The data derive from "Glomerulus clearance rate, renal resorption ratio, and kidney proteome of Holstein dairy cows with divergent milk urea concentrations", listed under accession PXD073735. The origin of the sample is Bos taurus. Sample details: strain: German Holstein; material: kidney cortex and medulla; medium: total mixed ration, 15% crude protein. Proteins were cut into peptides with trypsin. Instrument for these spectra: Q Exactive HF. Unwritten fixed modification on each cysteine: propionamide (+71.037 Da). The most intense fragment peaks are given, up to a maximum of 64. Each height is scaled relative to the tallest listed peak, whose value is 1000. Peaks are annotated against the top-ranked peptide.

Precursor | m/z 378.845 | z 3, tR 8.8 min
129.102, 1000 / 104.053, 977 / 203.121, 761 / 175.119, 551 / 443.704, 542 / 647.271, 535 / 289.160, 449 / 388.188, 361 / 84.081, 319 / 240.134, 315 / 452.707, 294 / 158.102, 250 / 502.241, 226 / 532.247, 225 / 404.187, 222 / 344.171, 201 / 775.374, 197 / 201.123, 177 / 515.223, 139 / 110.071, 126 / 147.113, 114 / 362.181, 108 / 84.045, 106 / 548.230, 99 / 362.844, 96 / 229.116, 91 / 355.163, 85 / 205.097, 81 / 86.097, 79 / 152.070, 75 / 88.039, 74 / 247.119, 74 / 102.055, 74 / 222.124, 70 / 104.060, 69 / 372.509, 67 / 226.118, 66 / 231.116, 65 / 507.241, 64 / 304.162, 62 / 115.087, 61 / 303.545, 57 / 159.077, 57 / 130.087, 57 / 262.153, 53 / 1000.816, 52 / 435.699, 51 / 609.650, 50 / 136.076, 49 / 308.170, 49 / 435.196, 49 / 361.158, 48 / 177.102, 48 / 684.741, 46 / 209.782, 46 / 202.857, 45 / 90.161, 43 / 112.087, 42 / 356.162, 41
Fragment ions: imm(E-H2O) (84.045) | imm(K-NH3) (84.081) | imm(D) (88.039) | imm(E) (102.055) | imm(M) (104.053) | imm(R-NH3) (112.087) | y1 (175.119) | int(VE-CO) (201.123) | a2 (203.121) | int(VE) (229.116) | b2 (231.116) | y3 (289.160) | y7^2+ (388.188) | y4 (404.187) | y8-H2O^2+ (443.704) | y8^2+ (452.707) | y9^2+ (502.241) | y5-NH3 (515.223) | y5 (532.247) | y6 (647.271) | y7 (775.374)
Leading candidate: MVEKDQDGGR
ID confidence: 0.99
Mods: none; Elemental formula: C44H75N15O18S; Monoisotopic mass: 1133.5135 Da; Share of listed intensity explained: 62%; Cleavages seen: 8 of 9; Stretches of unproven order: none